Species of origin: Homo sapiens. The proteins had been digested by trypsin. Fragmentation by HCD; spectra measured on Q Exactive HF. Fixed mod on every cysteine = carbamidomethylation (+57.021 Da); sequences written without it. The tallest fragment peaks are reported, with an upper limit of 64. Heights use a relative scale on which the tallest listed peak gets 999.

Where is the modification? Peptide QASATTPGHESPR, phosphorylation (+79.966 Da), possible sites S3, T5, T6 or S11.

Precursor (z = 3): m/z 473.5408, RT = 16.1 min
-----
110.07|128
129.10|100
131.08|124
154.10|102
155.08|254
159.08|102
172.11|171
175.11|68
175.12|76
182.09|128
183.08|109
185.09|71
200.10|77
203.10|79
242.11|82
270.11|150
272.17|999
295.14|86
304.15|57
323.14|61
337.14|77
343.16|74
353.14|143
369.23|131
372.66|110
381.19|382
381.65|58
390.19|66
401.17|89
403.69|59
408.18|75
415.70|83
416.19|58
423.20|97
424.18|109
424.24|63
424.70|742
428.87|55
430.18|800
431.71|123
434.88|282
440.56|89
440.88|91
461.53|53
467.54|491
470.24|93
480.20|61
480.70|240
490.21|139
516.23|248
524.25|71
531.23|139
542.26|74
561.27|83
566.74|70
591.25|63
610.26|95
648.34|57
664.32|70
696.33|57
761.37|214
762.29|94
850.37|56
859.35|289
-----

The modification lies on S11, hence QASATTPGHES[+79.9663]PR. Looking at y_5²⁺ at 353.14, y_7²⁺ at 430.18 and y_7 at 859.35, the match is with S11, not with T6. y_7²⁺ at 430.18, y_8²⁺ at 480.70 and y_7 at 859.35 can be matched with the modification on S11, but not with it on T5. For y_7²⁺ at 430.18, y_8²⁺ at 480.70 and y_7 at 859.35, S11 gives a match and placement on S3 gives none.

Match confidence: very strong, 99%
Interpreted peaks:
| m/z | ion |
|---|---|
| 110.07 | immonium H |
| 131.08 | int. AS-CO |
| 155.08 | int. PG |
| 159.08 | int. AS |
| 172.11 | a_2 |
| 175.11 | int. TT-CO |
| 175.12 | y_1 |
| 182.09 | b_2-H2O |
| 183.08 | b_2-NH3 |
| 185.09 | int. TT-H2O |
| 200.10 | b_2 |
| 203.10 | int. TT |
| 270.11 | b_3-NH3 |
| 272.17 | y_2 |
| 304.15 | y_5-H3PO4²⁺ |
| 353.14 | y_5²⁺ |
| 381.19 | y_7-H3PO4²⁺ |
| 381.65 | y_6²⁺ |
| 430.18 | y_7²⁺ |
| 431.71 | y_8-H3PO4²⁺ |
| 440.88 | parent-H3PO4³⁺ |
| 467.54 | parent-H2O³⁺ |
| 470.24 | y_4-H3PO4 |
| 480.70 | y_8²⁺ |
| 531.23 | y_9²⁺ |
| 542.26 | b_6-H2O |
| 561.27 | y_11-H3PO4²⁺ |
| 566.74 | y_10²⁺ |
| 610.26 | y_11²⁺ |
| 664.32 | y_6-H3PO4 |
| 696.33 | b_8-H2O |
| 761.37 | y_7-H3PO4 |
| 762.29 | y_6 |
| 859.35 | y_7 |